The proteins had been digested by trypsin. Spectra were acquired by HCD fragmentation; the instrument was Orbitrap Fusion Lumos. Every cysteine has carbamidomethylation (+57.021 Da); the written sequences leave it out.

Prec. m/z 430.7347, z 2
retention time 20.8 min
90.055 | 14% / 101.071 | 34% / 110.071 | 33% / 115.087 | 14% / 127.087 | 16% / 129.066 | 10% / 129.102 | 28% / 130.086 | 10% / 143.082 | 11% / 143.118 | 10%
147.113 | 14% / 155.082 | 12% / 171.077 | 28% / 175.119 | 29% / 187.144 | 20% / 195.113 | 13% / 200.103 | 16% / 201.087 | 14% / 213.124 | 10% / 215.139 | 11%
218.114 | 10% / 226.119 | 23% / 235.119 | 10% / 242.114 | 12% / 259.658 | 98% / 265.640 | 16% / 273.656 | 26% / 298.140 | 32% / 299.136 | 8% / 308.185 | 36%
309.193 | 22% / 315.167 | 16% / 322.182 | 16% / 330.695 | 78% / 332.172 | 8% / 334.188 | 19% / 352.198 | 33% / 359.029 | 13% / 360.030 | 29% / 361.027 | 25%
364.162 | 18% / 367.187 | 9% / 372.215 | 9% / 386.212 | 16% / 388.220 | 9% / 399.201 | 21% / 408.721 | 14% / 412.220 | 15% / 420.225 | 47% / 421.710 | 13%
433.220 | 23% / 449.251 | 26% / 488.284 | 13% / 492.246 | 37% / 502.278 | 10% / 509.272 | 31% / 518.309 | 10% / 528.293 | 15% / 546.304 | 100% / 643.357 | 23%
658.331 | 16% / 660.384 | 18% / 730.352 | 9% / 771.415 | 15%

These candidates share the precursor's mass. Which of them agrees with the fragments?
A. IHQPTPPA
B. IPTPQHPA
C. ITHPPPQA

Option C, ITHPPPQA. Ion matches (b and y): 3 for A, 3 for B and 14 for C.

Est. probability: 99%
Annotated peaks: 90.055: y1, 101.071: imm(Q), 110.071: imm(H), 187.144: a2, 200.103: y2-H2O, 201.087: y2-NH3, 215.139: b2, 218.114: y2, 273.656: b5 2+, 298.140: y3-NH3, 315.167: y3, 322.182: b6 2+, 332.172: int HPP, 334.188: b3-H2O, 352.198: b3, 386.212: b7 2+, 412.220: y4, 420.225: int PPPQ, 433.220: int THPP, 449.251: b4, 492.246: y5-NH3, 509.272: y5, 518.309: a5, 528.293: b5-H2O, 546.304: b5, 643.357: b6, 730.352: y7-NH3, 771.415: b7